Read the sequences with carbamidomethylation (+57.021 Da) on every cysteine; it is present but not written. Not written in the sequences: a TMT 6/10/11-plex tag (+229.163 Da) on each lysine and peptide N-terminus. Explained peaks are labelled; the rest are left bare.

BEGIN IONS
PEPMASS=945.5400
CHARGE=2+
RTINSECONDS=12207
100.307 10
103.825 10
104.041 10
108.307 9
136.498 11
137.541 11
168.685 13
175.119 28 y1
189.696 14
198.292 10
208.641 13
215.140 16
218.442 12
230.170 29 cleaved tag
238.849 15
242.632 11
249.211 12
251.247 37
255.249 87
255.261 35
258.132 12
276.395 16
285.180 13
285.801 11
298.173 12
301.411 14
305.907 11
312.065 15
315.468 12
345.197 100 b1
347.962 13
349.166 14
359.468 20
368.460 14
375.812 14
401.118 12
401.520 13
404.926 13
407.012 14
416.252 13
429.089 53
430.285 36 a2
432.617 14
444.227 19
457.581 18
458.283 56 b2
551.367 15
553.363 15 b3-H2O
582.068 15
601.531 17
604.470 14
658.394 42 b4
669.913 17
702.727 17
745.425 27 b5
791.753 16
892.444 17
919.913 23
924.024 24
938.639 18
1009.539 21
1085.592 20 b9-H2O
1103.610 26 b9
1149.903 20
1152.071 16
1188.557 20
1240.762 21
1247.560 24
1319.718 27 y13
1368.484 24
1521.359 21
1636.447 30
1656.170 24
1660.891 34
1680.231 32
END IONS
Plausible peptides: {"DLISSLTSGLLTIGDR": "very likely"}
Mass error: -1.0 ppm | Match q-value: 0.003 | Order not shown by the fragments: L6-G9, L10-D15

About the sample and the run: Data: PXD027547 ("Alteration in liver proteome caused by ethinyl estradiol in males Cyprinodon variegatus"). The sample originates from Cyprinodon variegatus. Sample details: run type: fraction series; material: liver; sex: male; TMT mix: 5 ethinyl estradiol 100 ng/L pools and 5 solvent control (DMSO) pools; time: 7 days exposure. The digestion used trypsin. Measurements were performed with LTQ Orbitrap Elite as the instrument.